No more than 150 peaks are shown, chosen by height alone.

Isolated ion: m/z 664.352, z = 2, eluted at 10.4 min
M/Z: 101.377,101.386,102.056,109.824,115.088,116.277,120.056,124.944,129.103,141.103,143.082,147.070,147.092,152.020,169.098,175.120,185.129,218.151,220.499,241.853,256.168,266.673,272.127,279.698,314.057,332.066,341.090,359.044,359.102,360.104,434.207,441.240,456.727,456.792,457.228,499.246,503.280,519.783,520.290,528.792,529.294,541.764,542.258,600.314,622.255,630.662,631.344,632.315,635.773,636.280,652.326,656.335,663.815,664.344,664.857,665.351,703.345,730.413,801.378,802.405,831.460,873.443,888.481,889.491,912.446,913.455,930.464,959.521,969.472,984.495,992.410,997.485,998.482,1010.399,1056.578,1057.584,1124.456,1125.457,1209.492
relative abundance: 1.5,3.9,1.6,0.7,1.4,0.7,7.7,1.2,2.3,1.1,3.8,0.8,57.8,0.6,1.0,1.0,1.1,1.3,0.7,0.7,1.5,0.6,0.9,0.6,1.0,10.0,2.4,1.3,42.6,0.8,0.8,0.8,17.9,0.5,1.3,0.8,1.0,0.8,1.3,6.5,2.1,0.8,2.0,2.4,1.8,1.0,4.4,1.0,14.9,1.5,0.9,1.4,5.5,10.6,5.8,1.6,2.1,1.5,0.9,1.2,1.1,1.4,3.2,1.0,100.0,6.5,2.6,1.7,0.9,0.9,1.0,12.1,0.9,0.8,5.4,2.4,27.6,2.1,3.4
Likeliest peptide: AAEPAGTVGAGVEAK (90%)
Molecular formula: C56H94N16O21
Matched intensity: 12%
Cleavages seen: 9 of 14
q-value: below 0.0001
Taxon: Acididesulfobacillus acetoxydans
Peaks accounted for: 218.15: y2 | 503.28: y5 | 631.34: y7 | 730.41: y8 | 831.46: y9 | 888.48: y10 | 959.52: y11 | 1056.58: y12 | 528.79: y12^2+ | 143.08: b2 | 272.13: b3 | 129.10: y1-H2O | 519.78: y12-H2O^2+ | 115.09: a2 | 664.34: parent^2+ | 102.06: E immonium | 529.29: y12^2+ isotope | 889.49: y10 isotope | 1057.58: y12 isotope
Looks chimeric with: LAAAQAVANNKEQ (2+), giving 185.13: b2 | 256.17: b3 | 703.35: y6 | 802.41: y7 | 873.44: y8

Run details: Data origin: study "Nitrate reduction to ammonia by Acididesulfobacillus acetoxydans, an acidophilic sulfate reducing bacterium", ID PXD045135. Species of origin: Acididesulfobacillus acetoxydans. Sample details: strain: DSM 29876; material: cells; medium: anoxic basal medium with glycerol and yeast extract; time: mid-exponential phase; treatment: sulfate as electron acceptor (20 mM sulfate). The protease used was trypsin. The measurements used Orbitrap Exploris 480 as the mass spectrometer and HCD for fragmentation.